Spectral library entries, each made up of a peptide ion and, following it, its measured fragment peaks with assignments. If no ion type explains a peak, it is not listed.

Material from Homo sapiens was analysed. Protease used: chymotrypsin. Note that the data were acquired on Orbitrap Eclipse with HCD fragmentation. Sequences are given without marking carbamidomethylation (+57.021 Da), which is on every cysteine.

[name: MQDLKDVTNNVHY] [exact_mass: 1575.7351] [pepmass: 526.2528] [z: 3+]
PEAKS
136.075=206 "immonium Y", 182.081=116 "y1+", 201.123=157 "int. VT", 243.079=160 "b2-NH3+", 244.092=166 "int. QD", 260.106=228 "b2+", 301.130=130 "y2-H2O+", 319.140=1000 "y2+", 375.134=148 "b3+", 418.210=124 "y3+",
472.241=167 "int. DLKD", 545.270=231 "y9++", 601.814=132 "y10++", 646.297=279 "y5+", 659.328=170 "y11++", 714.349=145 "y12-H2O++", 714.846=284 "y12-NH3++", 731.338=120 "b6+", 747.344=428 "y6+", 846.411=213 "y7+",
961.438=472 "y8+", 1089.531=139 "y9+"
Certainty: 0.99

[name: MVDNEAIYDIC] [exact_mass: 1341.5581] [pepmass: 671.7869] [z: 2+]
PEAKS
133.043=155 "immonium C(cam)", 136.076=91 "immonium Y", 179.049=1000 "y1+", 292.132=222 "y2+", 315.131=98 "int. NEA", 359.120=77 "int. DNE", 392.183=104 "int. IYD", 430.158=159 "int. DNEA", 589.228=101 "b5+", 643.239=69 "b6-NH3+",
660.266=124 "b6+", 773.350=70 "b7+", 997.438=116 "y8+"
Certainty: 0.99

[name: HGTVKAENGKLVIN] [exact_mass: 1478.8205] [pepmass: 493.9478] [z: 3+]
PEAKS
133.060=1000 "y1+", 195.087=495 "b2+", 246.144=371 "y2+", 288.666=268 "b6-H2O++", 296.136=262 "b3+", 395.203=454 "b4+", 511.773=812 "b10++", 543.313=260 "y10++", 559.310=684 "b11-H2O++", 568.315=927 "b11++",
617.851=598 "b12++"
Certainty: 0.99

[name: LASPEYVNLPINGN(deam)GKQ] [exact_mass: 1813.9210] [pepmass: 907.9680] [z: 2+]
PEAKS
185.092=100 "int. SP", 185.128=180 "b2+", 199.107=167 "int. PE-CO", 227.102=370 "int. PE", 314.135=153 "int. SPE", 332.193=94 "y3+", 390.167=264 "int. PEY", 489.235=129 "int. PEYV", 497.239=91 "int. PINGN(deam)", 504.245=125 "y5+",
601.261=109 "y6-NH3+", 603.275=139 "int. PEYVN", 618.284=248 "y6+", 716.358=139 "int. PEYVNL", 811.402=176 "y8-NH3+", 828.421=1000 "y8+", 941.511=179 "y9+", 1038.509=94 "y10-NH3+", 1055.548=270 "y10+", 1154.610=202 "y11+",
1317.689=139 "y12+", 1543.765=88 "y14+"
Certainty: 0.95